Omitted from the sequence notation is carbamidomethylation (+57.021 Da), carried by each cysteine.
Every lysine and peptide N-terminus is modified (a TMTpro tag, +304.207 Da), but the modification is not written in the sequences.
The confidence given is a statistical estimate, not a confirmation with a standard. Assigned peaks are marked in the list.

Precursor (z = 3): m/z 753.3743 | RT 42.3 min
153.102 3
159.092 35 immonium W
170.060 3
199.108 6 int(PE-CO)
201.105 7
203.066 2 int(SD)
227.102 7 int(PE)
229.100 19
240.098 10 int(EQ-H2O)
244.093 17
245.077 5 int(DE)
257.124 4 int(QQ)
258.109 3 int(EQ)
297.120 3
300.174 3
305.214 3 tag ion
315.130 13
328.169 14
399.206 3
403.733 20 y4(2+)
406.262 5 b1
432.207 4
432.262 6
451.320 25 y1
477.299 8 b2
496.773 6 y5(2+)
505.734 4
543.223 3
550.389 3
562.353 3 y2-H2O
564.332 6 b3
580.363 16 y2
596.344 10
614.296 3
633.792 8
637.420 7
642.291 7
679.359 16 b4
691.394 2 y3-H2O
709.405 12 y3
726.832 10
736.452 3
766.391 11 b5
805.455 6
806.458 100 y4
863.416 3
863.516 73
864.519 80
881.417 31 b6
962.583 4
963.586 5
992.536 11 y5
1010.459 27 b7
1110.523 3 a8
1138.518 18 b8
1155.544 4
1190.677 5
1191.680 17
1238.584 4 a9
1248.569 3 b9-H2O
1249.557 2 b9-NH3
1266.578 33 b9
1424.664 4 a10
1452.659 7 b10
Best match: TASDSDEQQWPEEK (confidence 99%)
Monoisotopic mass: 2257.0996 Da | Backbone bonds with an ion: 13 of 13 | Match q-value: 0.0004 | Protein match: Sister chromatid cohesion protein PDS5 homolog B (Pds5b, Q4VA53) | Observed mass: 2257.101 Da

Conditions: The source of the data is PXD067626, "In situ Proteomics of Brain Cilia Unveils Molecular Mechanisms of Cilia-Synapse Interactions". The sample originates from Mus musculus. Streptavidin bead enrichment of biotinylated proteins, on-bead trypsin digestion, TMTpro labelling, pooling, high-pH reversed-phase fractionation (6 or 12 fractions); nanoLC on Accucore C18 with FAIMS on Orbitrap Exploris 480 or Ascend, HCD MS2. The sample: extract: streptavidin-enriched biotinylated proteins; fraction: fraction 2. Protein cleavage by trypsin. Note that fragmentation was by HCD.